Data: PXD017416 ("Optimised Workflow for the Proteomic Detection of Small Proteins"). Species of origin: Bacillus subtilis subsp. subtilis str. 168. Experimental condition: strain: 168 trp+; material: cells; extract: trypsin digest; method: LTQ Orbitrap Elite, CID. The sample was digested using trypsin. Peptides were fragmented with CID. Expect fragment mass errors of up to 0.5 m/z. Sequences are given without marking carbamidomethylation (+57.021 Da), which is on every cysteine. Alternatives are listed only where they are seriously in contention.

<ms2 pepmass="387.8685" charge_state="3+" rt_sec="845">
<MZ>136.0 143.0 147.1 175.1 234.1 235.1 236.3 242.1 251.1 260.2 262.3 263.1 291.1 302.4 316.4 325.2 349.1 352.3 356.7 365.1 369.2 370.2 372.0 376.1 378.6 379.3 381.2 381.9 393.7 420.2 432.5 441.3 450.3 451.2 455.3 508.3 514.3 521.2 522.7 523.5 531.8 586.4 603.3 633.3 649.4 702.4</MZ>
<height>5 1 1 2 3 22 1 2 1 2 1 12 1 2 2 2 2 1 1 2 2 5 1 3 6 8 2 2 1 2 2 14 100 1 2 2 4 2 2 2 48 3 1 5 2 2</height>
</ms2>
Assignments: y3++ (175.1), y6 (649.4), y8++ (450.3), y9++ (531.8), b2 (263.1), b3 (376.1), y8-H2O++ (441.3), y9-H2O++ (522.7), a2 (235.1), imm. Y (136.0)
Putative peptide: VYLHQTASDK (prob. 0.99)
Mods: none; Chemical formula: C51H80N14O17; Precursor mass error: +0.9 ppm; Bonds covered: 5 of 9; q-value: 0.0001; Protein match: UDP-N-acetylmuramoylalanine--D-glutamate ligase (murD, Q03522); Organism: Bacillus subtilis